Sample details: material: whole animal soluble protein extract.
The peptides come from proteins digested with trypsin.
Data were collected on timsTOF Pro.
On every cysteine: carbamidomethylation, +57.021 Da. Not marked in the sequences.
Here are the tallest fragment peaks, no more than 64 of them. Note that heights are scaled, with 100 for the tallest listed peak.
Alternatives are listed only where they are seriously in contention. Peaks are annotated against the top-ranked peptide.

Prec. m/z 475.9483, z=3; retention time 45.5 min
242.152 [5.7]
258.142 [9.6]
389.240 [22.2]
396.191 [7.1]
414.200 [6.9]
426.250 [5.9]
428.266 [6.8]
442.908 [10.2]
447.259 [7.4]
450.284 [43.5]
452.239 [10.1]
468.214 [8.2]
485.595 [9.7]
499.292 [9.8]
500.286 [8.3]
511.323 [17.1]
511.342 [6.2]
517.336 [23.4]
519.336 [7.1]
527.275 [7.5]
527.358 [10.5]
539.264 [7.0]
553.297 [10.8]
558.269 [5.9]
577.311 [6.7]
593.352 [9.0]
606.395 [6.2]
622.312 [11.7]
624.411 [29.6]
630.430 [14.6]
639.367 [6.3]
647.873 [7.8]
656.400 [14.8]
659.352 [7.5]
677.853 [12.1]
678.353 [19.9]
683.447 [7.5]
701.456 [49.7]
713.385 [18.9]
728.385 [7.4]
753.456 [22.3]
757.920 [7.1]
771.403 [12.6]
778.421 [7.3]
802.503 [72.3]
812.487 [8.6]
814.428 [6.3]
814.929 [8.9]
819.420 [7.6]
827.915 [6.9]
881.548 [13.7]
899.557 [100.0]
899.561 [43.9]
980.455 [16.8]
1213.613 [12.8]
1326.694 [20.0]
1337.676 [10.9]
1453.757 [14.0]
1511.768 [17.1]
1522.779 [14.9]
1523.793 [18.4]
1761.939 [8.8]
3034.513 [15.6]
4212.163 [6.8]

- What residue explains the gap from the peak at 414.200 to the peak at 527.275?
  The gap equals 113.075 and corresponds to leucine or isoleucine (L/I), which has a residue mass of 113.084.

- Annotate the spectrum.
  389.24 (y3) | 517.34 (y4) | 630.43 (y5) | 701.46 (y6) | 802.50 (y7) | 899.56 (y8) | 450.28 (y8++) | 242.15 (b2) | 414.20 (b4) | 527.28 (b5) | 258.14 (y2-H2O) | 683.45 (y6-H2O) | 881.55 (y8-H2O) | 647.87 (y12-H2O++) | 396.19 (b4-H2O) | 778.42 (b8-H2O) | 499.29 (a5) | 511.32 (internal-PTALK) | 624.41 (internal-PTALKL)

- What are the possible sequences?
  IQGDLPTALKLEK
Estimated probability: 99%

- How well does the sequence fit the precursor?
  Calculated m/z 475.9486 implies an error of -0.6 ppm.